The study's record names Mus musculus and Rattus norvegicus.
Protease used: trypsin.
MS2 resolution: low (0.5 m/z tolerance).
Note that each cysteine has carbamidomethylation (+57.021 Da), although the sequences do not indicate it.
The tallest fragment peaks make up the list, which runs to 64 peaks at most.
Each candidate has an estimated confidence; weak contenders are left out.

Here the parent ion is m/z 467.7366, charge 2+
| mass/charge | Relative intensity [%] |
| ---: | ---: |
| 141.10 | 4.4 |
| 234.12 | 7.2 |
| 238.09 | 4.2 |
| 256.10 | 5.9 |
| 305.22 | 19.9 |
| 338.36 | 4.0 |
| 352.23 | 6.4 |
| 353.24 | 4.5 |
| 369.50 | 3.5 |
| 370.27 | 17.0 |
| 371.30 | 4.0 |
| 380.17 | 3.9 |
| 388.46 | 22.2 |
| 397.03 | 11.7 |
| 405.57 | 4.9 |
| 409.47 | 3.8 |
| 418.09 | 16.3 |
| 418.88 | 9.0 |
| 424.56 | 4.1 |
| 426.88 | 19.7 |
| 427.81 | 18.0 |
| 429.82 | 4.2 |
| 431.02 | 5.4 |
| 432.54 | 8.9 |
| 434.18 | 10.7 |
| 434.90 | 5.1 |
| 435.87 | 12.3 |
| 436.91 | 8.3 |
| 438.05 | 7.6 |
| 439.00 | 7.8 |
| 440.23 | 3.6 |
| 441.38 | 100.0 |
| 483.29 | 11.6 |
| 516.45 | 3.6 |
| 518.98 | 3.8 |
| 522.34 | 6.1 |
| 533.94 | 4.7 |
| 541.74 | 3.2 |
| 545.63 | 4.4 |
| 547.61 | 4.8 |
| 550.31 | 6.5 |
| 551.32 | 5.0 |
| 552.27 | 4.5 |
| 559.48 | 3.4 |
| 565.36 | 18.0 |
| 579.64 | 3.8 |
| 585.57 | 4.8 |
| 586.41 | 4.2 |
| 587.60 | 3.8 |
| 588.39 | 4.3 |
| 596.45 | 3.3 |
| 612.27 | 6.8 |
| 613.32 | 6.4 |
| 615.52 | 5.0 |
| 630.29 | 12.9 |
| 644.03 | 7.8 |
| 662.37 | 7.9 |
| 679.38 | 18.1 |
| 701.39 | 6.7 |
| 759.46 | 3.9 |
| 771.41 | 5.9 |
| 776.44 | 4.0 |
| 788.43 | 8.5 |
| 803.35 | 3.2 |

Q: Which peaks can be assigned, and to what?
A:
234.12 y(2) +SK
305.22 y(3) +A
565.36 y(5) +LM[Oxidation]
679.38 y(6) +N
256.10 b(2) +[Formyl]-LN
370.27 b(3) +N
483.29 b(4) +L
630.29 b(5) +M[Oxidation]
701.39 b(6) +A
788.43 b(7) +S
434.18 y(4)-H2O
662.37 y(6)-NH3
776.44 y(7)-NH3
388.46 y(7)-H2O++
238.09 b(2)-H2O
352.23 b(3)-H2O
612.27 b(5)-H2O
771.41 b(7)-NH3
371.30 b(3) 13C

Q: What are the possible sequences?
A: [Formyl]-LNNLM[Oxidation]ASK, 0.90

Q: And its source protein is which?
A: Gamma-aminobutyric acid receptor subunit alpha-1 (Gabra1, P62812, Mus musculus), residues 112 to 119; it is shared, with other genes numbering 2.